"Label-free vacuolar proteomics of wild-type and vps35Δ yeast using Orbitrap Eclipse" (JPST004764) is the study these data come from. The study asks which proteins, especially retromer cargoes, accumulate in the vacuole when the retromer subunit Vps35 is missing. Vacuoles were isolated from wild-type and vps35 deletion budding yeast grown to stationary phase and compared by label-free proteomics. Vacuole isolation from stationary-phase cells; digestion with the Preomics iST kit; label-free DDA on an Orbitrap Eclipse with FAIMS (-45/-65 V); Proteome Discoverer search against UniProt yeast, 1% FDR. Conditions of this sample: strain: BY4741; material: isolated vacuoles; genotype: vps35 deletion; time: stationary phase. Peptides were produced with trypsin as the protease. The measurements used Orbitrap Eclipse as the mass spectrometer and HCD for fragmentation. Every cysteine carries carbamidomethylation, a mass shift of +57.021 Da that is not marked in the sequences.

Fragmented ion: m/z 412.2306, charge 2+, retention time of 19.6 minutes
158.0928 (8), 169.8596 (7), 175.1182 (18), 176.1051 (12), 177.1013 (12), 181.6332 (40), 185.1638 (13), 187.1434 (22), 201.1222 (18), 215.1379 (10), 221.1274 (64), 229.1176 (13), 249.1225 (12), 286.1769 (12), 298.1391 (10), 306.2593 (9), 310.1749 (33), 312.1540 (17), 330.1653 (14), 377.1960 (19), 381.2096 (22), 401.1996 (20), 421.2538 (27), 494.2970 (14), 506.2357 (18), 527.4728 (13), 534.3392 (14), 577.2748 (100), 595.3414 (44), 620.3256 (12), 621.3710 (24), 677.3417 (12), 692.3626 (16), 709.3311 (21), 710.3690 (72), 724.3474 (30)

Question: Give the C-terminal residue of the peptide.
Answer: K, lysine.

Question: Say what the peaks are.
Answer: a2 at 201.1222 | b2 at 229.1176 | int. TLA at 286.1769 | y2 at 310.1749 | b3-H2O at 312.1540 | b3 at 330.1653 | y3 at 381.2096 | int. DTLA at 401.1996 | y4 at 494.2970 | y5 at 595.3414 | b6 at 677.3417 | y6-H2O at 692.3626 | y6 at 710.3690

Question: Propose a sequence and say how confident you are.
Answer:
- IDTLAYK	99%

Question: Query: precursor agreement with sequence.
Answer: The calculated m/z comes out at 412.2316, for an error of -2.5 ppm.

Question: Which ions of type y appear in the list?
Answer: y2, y3, y4, y5 and y6.

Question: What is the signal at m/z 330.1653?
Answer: The peak at m/z 330.1653 is b3: the first 3 residues (IDT), charge 1+.